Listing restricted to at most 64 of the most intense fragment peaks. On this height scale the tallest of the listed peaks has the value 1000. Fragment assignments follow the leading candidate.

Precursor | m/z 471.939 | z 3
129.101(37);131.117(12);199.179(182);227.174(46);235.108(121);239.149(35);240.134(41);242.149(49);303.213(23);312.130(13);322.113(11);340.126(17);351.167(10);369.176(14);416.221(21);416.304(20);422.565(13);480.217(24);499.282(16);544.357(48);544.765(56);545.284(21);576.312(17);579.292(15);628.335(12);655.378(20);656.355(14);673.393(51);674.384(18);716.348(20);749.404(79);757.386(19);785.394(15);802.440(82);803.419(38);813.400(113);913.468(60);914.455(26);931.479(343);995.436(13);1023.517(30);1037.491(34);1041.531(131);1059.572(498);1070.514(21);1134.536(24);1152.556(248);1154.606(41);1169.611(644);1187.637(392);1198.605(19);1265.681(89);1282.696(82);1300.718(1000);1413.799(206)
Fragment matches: y2 +RK (303.213); y4 +QL (544.357); y5 +E (673.393); y6 +E (802.440); y7 +E (931.479); y8 +K (1059.572); y9 +Q (1187.637); y10 +L (1300.718); b2 +IL (227.174); y1-H2O (129.101); y5-H2O (655.378); y7-H2O (913.468); y7-NH3 (914.455); y9-H2O (1169.611); y10-H2O (1282.696); a2 (199.179); prec (1413.799); internal LQ (242.149); internal LQKE (499.282)
Peptide: ILQKEEEQLRK - 99%
Chemical formula: C61H108N18O20
Theoretical neutral mass: 1412.7987 Da
Organism: Drosophila melanogaster
Neutral mass: 1412.795 Da

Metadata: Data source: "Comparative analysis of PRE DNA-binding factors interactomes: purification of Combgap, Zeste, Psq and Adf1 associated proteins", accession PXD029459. The analysed material came from Drosophila melanogaster. Recorded for this sample: strain: S2 cells; material: nuclear extract; extract: immunoprecipitation eluate. Peptides were produced with trypsin as the protease. Note that the instrument was Orbitrap Fusion Lumos.